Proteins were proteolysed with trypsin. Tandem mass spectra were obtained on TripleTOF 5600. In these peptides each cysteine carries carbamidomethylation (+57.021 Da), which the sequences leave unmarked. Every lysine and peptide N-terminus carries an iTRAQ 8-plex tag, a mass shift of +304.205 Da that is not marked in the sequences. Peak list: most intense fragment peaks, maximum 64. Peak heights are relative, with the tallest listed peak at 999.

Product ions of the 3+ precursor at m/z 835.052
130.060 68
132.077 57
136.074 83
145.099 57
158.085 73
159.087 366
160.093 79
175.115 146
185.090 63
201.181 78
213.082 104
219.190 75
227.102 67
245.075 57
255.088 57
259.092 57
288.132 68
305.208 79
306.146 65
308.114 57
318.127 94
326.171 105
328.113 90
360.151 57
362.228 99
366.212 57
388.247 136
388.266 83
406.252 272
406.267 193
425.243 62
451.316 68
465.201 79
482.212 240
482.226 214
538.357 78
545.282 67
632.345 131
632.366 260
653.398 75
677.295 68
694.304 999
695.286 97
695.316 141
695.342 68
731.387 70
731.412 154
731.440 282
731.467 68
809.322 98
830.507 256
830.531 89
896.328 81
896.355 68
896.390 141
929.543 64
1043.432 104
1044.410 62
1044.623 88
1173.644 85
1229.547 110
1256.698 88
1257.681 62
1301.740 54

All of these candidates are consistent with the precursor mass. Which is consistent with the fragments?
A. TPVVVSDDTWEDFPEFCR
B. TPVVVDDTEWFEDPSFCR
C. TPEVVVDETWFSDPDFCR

C, that is, TPEVVVDETWFSDPDFCR. Matching b and y ions: 2 for A, 2 for B and 11 for C.

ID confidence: confident, 99%
What each peak is: 318.127 y2-NH3; 326.171 internal PEV; 406.267 b1; 425.243 internal PEVV; 465.201 y3-NH3; 482.212 y3; 632.366 b3; 694.304 y5; 731.412 b4; 809.322 y6; 830.507 b5; 896.355 y7; 929.543 b6; 1043.432 y8; 1173.644 b8; 1256.698 b9-H2O